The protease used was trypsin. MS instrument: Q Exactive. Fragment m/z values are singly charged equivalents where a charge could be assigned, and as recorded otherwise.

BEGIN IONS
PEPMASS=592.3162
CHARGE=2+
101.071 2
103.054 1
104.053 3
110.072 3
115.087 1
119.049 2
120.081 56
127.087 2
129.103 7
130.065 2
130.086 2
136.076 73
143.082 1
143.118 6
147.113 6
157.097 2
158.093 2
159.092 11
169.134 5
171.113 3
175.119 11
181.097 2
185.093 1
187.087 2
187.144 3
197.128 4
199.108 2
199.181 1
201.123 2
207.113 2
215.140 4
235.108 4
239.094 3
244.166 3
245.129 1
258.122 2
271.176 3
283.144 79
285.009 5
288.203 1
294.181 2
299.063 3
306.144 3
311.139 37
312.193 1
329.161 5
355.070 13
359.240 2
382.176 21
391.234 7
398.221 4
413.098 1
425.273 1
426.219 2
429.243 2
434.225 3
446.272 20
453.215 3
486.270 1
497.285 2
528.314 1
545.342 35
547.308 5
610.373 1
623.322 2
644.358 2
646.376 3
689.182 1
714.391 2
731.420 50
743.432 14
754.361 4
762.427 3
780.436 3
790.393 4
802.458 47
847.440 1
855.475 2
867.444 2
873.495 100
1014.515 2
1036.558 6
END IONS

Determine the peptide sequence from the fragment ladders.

The neutral mass of the precursor (m/z 592.3162, 2+) is 1182.618 Da.

The y ladder begins at 19.018 (water plus a proton) and is read from the C-terminus:
y1 175.119: +156.101 = R
y2 288.203: +113.084 = L/I
y3 359.240: +71.037 = A
y4 446.272: +87.032 = S
y5 545.342: +99.070 = V
y6 731.420: +186.078 = W
y7 802.458: +71.038 = A
y8 873.495: +71.037 = A
y9 1036.558: +163.063 = Y
From the final y ion to the full peptide (MH+): 147.07 = F

The b series is read from the N-terminus and starts from a proton (1.007):
b2 311.139: +310.132 = a gap that fits F + Y (order open)
b3 382.176: +71.037 = A
b4 453.215: +71.039 = A

The spectrum is assigned to FYAAWVSALR, calculated mass 1182.619 Da. The masses do not tell L from I, so that choice is not read from the ladders.

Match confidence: secure, 99%
Peak assignments: 115.087 = int. AA-28, 120.081 = immonium F, 136.076 = immonium Y, 143.082 = int. AA, 158.093 = y1-17, 159.092 = immonium W, 175.119 = y1, 207.113 = int. YA-28, 235.108 = int. YA, 258.122 = int. AW, 271.176 = y2-17, 283.144 = a2, 288.203 = y2, 306.144 = int. YAA, 311.139 = b2, 329.161 = int. AAW, 359.240 = y3, 382.176 = b3, 429.243 = y4-17, 446.272 = y4, 453.215 = b4, 528.314 = y5-17, 545.342 = y5, 714.391 = y6-17, 731.420 = y6, 802.458 = y7, 873.495 = y8, 1036.558 = y9